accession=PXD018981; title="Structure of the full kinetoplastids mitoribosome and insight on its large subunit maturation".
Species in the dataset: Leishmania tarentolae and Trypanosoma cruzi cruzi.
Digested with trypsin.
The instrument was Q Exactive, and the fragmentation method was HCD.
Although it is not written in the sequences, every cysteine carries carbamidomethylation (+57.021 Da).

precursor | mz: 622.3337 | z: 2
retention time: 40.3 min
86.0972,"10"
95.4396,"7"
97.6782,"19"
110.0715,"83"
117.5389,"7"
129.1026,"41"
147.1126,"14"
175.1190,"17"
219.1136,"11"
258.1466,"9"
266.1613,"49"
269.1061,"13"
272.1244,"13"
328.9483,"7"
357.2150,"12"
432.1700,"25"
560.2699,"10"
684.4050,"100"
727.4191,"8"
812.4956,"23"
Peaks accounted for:
- immonium L/I, 86.0972
- immonium H, 110.0715
- y1, 175.1190
- HK internal, 266.1613
- MH internal, 269.1061
- b3, 432.1700
- b4, 560.2699
- y6, 684.4050
- y7, 812.4956
Putative peptide: YMHKPIEAVR, fairly high
Modifications: none
Formula: C56H90N16O14S
Theoretical neutral mass: 1242.6543 Da
Error: -1.2 ppm
Bond coverage: 3 of 9
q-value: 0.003
Protein: G domain-containing protein (LtaPh_3527800, A0A640KT56)
Position in protein: 27-36
Measured neutral mass: 1242.653 Da
Residues whose order the peaks leave open: Y1-H3, P5-V9